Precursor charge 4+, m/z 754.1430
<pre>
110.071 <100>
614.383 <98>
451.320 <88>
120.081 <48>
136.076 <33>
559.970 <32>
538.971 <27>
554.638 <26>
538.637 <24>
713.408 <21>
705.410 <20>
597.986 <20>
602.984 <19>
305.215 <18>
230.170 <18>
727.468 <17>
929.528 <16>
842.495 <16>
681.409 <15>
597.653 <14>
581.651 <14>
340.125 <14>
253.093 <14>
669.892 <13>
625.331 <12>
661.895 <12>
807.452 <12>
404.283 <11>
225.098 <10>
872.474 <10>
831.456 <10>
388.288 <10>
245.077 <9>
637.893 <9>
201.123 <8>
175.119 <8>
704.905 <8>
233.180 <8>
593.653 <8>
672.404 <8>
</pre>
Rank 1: [TMTpro]-MIIYRDLISHDEM[Oxidation]FSDIYK[TMTpro] (0.75); or [TMTpro]-M[Oxidation]IIYRDLISHDEMFSDIYK[TMTpro] (0.20)
The fragments leave the site open.
Precursor neutral mass: 3012.543 Da
Ion assignments for the leading candidate: y1+ (451.320), y2+ (614.383), y3+ (727.468), y4+ (842.495), y5+ (929.528), b8++ (661.895), b9++ (705.410), b11++ (831.456), b11+++ (554.638), b12+++ (597.653), internal IS (201.123), internal SH (225.098), internal DE (245.077), internal HD (253.093), internal SHD (340.125), Imm-H (110.071), Imm-F (120.081), Imm-Y (136.076), whole tag (305.215), b12+++ M+1 (597.986)

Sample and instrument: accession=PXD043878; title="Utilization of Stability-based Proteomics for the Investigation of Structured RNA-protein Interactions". Organism of origin: Homo sapiens. Sample details: strain: LNCaP; material: nuclear lysate. The peptides result from digestion with trypsin. Instrument: Orbitrap Exploris 480 (fragmentation by HCD).